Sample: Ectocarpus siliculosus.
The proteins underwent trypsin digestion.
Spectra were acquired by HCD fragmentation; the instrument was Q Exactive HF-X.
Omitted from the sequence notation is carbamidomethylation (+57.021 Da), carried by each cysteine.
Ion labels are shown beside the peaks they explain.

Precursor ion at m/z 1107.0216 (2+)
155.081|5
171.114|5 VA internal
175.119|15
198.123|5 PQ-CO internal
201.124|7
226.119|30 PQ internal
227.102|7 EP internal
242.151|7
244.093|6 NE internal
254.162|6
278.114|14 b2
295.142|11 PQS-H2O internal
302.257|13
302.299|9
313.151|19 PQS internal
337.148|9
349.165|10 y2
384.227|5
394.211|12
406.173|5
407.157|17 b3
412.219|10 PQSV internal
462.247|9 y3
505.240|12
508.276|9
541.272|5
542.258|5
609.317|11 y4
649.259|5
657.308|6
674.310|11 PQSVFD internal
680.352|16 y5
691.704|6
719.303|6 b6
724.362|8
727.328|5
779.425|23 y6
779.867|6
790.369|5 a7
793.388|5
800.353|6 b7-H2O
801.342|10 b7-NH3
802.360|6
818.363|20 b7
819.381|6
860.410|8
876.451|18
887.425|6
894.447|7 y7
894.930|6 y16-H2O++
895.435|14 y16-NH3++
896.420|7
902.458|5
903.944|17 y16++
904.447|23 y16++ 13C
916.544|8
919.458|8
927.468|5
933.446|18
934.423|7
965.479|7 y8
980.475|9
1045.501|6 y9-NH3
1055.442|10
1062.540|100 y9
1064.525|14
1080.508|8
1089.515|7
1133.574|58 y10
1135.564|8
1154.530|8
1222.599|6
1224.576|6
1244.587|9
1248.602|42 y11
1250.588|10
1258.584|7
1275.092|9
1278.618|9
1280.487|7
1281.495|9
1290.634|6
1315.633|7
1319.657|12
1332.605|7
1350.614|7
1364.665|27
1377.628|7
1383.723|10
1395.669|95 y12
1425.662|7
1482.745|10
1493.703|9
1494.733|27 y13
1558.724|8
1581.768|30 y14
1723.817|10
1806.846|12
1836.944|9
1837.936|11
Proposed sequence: YNEPQSVFDAPADVAFLCR(+14.02)
Confidence: confident
PTMs: methylation on R19
Precursor error: +1.2 ppm
Bonds covered: 15 of 18
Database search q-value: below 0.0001
Protein match: glutamate dehydrogenase (NADP(+)) (GDH2, D7G3Q6)
Location: 393-411
Protein's organism: Ectocarpus siliculosus
Neutral mass: 2212.029 Da
Residues the ladder does not order: Y1-N2, P4-Q5, C18-R19